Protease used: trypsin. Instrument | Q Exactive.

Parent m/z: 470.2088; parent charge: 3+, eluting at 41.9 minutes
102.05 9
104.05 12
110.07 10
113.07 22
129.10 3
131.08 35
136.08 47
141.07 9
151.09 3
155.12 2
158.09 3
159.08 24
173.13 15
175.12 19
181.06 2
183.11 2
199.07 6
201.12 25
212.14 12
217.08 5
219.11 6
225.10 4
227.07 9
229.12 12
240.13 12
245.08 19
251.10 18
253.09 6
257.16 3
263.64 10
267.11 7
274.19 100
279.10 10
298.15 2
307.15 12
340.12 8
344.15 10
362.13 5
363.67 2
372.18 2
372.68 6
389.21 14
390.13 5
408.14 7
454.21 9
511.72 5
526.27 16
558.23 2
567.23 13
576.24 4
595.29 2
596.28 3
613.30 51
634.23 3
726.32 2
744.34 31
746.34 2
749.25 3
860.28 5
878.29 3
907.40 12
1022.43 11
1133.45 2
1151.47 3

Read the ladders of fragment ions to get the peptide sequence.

The 3+ precursor at m/z 470.2088 corresponds to a neutral mass of 1407.605 Da.

y series, reading in from the C-terminus, initial value water plus a proton (19.018):
y1 175.12: +156.10 = R
y2 274.19: +99.07 = V
y3 389.21: +115.02 = D
y4 526.27: +137.06 = H
y5 613.30: +87.03 = S
y6 744.34: +131.04 = M
y7 907.40: +163.06 = Y
y8 1022.43: +115.03 = D
y9 1151.47: +129.04 = E
Difference between MH+ and the last y ion: 257.14 = perhaps E + K, or R + T (order unknown)

That gives <257.14>EDYMSHDVR; these steps do not settle the rest.

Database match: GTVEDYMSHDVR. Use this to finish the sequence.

The gap of 257.14 is GTV, calculated 257.138.
Total: 1407.609 Da calculated, 1407.605 Da from the precursor.

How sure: very strong, 99%
Peak annotations: Imm-E 102.05; Imm-M 104.05; Imm-H 110.07; a2 131.08; Imm-Y 136.08; b2-H2O 141.07; y1-NH3 158.09; b2 159.08; internal-TV-CO 173.13; y1 175.12; internal-TV-H2O 183.11; internal-TV 201.12; internal-ED-CO 217.08; internal-SH 225.10; internal-ED-H2O 227.07; internal-VE 229.12; b3-H2O 240.13; internal-ED 245.08; internal-DY-CO 251.10; internal-HD 253.09; y2-NH3 257.16; y4²⁺ 263.64; y2 274.19; internal-DY 279.10; y5-H2O²⁺ 298.15; y5²⁺ 307.15; internal-SHD 340.12; internal-VED 344.15; y6-H2O²⁺ 363.67; y3-NH3 372.18; y6²⁺ 372.68; y3 389.21; internal-EDY-H2O 390.13; internal-EDY 408.14; y7²⁺ 454.21; y8²⁺ 511.72; y4 526.27; y9-H2O²⁺ 567.23; y9²⁺ 576.24; y5-H2O 595.29; y5-NH3 596.28; y5 613.30; y6-H2O 726.32; y6 744.34; y7 907.40; y8 1022.43; y9 1151.47